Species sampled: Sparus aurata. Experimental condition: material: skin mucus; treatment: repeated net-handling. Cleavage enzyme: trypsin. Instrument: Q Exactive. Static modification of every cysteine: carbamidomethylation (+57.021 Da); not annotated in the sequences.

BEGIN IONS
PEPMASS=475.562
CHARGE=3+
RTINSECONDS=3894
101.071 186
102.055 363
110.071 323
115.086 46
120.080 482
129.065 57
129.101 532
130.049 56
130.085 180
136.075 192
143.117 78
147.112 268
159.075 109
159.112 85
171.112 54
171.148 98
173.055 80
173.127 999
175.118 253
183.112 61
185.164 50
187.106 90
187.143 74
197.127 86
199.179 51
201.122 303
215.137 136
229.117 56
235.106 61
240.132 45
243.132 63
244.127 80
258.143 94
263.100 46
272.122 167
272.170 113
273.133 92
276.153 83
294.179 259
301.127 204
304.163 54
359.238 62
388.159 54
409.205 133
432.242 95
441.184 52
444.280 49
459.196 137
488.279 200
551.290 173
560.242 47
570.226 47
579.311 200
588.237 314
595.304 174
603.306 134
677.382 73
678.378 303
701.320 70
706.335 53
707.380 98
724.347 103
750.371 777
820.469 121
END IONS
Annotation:
mz,ion
147.112,y1
294.179,y2
409.205,y3
595.304,y5
724.347,y6
301.127,b2
388.159,b3
459.196,b4
588.237,b5
701.320,b6
129.101,y1-H2O
130.085,y1-NH3
706.335,y6-H2O
441.184,b4-H2O
570.226,b5-H2O
273.133,a2
560.242,a5
102.055,imm. E
110.071,imm. H
120.080,imm. F
136.075,imm. Y
Sequence: HYSAELESVDFK - 0.99
Calculated mass: 1423.6620 Da | Share of listed intensity explained: 40% | Order taken from the database: H1-Y2, S8-V9